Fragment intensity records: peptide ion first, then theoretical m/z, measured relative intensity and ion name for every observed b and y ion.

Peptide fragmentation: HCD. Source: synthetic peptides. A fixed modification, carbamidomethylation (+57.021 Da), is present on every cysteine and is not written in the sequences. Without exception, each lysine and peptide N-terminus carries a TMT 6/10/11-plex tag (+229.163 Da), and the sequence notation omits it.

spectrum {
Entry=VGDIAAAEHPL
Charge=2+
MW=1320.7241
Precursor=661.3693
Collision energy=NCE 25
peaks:
229.155: 539 "y2"
329.239: 30 "b1"
366.214: 120 "y3"
495.256: 20 "y4"
501.287: 120 "b3"
547.296: 999 "b9 2+"
566.293: 20 "y5"
595.822: 90 "b10 2+"
614.371: 20 "b4"
637.330: 10 "y6"
685.408: 50 "b5"
708.367: 20 "y7"
756.445: 80 "b6"
821.452: 50 "y8"
827.482: 100 "b7"
956.525: 529 "b8"
993.500: 20 "y10"
1093.584: 260 "b9"
}

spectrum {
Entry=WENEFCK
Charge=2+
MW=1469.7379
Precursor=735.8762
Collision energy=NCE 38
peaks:
376.276: 949 "y1"
416.250: 999 "b1"
536.306: 939 "y2"
545.292: 969 "b2"
659.335: 529 "b3"
683.375: 849 "y3"
788.378: 949 "b4"
812.417: 310 "y4"
926.460: 500 "y5"
935.446: 370 "b5"
1055.503: 519 "y6"
1095.477: 160 "b6"
}

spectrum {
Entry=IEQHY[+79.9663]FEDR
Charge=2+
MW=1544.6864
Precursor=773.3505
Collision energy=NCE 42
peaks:
175.119: 999 "y1"
290.146: 450 "y2"
343.254: 270 "b1"
369.211: 350 "b4 2+"
405.147: 20 "y5 2+"
419.188: 70 "y3"
472.297: 420 "b2"
490.726: 290 "b5 2+"
564.260: 40 "b6 2+"
566.257: 120 "y4"
600.355: 589 "b3"
628.781: 30 "b7 2+"
686.295: 30 "b8 2+"
737.414: 280 "b4"
809.287: 90 "y5"
946.345: 70 "y6"
980.444: 50 "b5"
1203.447: 50 "y8"
1371.582: 70 "b8"
}

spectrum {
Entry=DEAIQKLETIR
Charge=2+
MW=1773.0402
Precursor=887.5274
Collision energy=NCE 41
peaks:
175.119: 999 "y1"
288.203: 230 "y2"
345.197: 809 "b1"
389.251: 609 "y3"
474.240: 859 "b2"
518.293: 180 "y4"
545.277: 819 "b3"
558.851: 110 "y7 2+"
572.342: 240 "b6 2+"
615.393: 60 "y8 2+"
628.884: 210 "b7 2+"
631.377: 210 "y5"
650.911: 110 "y9 2+"
658.361: 420 "b4"
693.406: 420 "b8 2+"
715.432: 420 "y10 2+"
743.930: 230 "b9 2+"
786.419: 350 "b5"
800.472: 70 "b10 2+"
988.635: 160 "y6"
1116.694: 230 "y7"
1143.677: 220 "b6"
1229.778: 250 "y8"
1256.761: 190 "b7"
1300.815: 290 "y9"
1385.804: 100 "b8"
1429.858: 310 "y10"
1599.936: 250 "b10"
}

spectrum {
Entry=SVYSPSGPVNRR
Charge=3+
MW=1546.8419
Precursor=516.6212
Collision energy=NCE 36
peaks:
166.114: 10 "y2 2+"
175.119: 300 "y1"
223.135: 20 "y3 2+"
317.202: 140 "b1"
321.196: 100 "y5 2+"
331.220: 20 "y2"
349.706: 150 "y6 2+"
393.222: 20 "y7 2+"
416.271: 539 "b2"
441.749: 270 "y8 2+"
445.263: 30 "y3"
485.265: 120 "y9 2+"
544.331: 30 "y4"
566.797: 110 "y10 2+"
579.334: 759 "b3"
616.331: 110 "y11 2+"
641.384: 80 "y5"
666.366: 999 "b4"
687.372: 200 "b11 2+"
698.406: 90 "y6"
785.438: 80 "y7"
850.451: 90 "b6"
882.490: 100 "y8"
907.472: 110 "b7"
969.522: 40 "y9"
1132.586: 30 "y10"
1217.636: 20 "b10"
}

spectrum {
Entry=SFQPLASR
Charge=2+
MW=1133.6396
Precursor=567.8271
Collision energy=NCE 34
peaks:
175.119: 500 "y1"
317.202: 200 "b1"
464.271: 200 "b2"
543.325: 300 "y5"
592.329: 999 "b3"
671.383: 100 "y6"
802.466: 200 "b5"
818.452: 200 "y7"
873.503: 200 "b6"
960.535: 100 "b7"
}

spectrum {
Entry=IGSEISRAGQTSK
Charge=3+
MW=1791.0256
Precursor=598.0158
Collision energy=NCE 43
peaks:
343.254: 360 "b1"
376.276: 559 "y1"
400.276: 180 "b2"
463.308: 549 "y2"
486.787: 80 "b7 2+"
487.308: 250 "b3"
488.790: 50 "y7 2+"
532.307: 30 "y8 2+"
564.355: 480 "y3"
588.849: 100 "y9 2+"
614.846: 30 "b10 2+"
616.350: 999 "b4"
653.370: 30 "y10 2+"
665.370: 50 "b11 2+"
692.414: 70 "y4"
696.886: 60 "y11 2+"
725.397: 250 "y12 2+"
729.434: 330 "b5"
749.435: 240 "y5"
816.466: 130 "b6"
820.473: 340 "y6"
}

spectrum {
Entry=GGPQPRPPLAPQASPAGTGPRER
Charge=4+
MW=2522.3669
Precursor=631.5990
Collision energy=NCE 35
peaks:
175.119: 197 "y1"
279.161: 12 "y4 2+"
287.192: 23 "b1"
344.213: 35 "b2"
358.196: 12 "y6 2+"
386.707: 23 "y7 2+"
411.743: 325 "b6 2+"
441.897: 23 "y13 3+"
470.752: 209 "y9 2+"
514.268: 93 "y10 2+"
549.786: 58 "y11 2+"
557.315: 12 "y4"
565.338: 128 "b9 2+"
567.973: 139 "y17 3+"
569.324: 197 "b4"
600.856: 999 "b10 2+"
613.815: 58 "y12 2+"
614.337: 70 "y5"
649.383: 23 "b11 2+"
652.357: 46 "y19 3+"
662.342: 244 "y13 2+"
697.860: 70 "y14 2+"
713.412: 244 "b12 2+"
715.385: 23 "y6"
740.745: 46 "b21 3+"
746.401: 46 "y22 3+"
748.930: 209 "b13 2+"
754.402: 35 "y15 2+"
772.406: 46 "y7"
783.759: 186 "b22 3+"
792.446: 279 "b14 2+"
802.929: 81 "y16 2+"
843.443: 81 "y8"
851.455: 407 "y17 2+"
940.496: 128 "y9"
1027.528: 23 "y10"
1098.565: 35 "y11"
1200.705: 23 "b10"
}